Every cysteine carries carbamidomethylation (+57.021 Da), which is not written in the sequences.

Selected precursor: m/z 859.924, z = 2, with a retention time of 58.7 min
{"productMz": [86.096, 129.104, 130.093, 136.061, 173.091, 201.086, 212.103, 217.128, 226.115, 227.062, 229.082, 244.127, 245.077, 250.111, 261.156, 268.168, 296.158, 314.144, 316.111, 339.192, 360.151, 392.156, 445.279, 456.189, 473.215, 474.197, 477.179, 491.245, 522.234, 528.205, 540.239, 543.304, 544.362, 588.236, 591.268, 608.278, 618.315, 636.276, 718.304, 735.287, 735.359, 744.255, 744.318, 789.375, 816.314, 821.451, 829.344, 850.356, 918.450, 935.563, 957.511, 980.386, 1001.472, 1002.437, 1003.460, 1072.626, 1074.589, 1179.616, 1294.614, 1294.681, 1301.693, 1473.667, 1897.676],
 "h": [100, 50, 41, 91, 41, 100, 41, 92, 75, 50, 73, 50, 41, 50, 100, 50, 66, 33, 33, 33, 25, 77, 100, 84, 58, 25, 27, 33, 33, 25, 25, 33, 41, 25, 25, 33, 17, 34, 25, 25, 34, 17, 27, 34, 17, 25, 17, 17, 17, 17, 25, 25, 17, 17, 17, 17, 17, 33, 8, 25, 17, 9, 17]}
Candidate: (pyro)-QLAEDPFNNYVALNK
ID confidence: 0.99
Alternative assignments: none close
Modified residues: cyclisation to pyroglutamate on the N-terminus | Calculated monoisotopic mass: 1717.8312 Da | Share of listed intensity explained: 39% | Backbone bonds with an ion: 7 of 14 | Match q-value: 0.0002 | Residues the ladder does not order: Q1-A3, P6-N8, N9-Y10, A12-L13, N14-K15
What each peak is: imm L/I = 86.096 | y1-H2O = 129.104 | y2-NH3 = 244.127 | y2 = 261.156 | a3 = 268.168 | b3 = 296.158 | AED internal = 316.111 | DPF internal = 360.151 | NNY internal = 392.156 | y4 = 445.279 | PFNN internal = 473.215 | DPFN internal = 474.197 | b5-H2O = 522.234 | b5 = 540.239 | y5 = 544.362 | PFNNY internal = 636.276 | y7 = 821.451 | y8-NH3 = 918.450 | y10 = 1179.616 | y11 = 1294.614

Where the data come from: Proteins were digested with trypsin.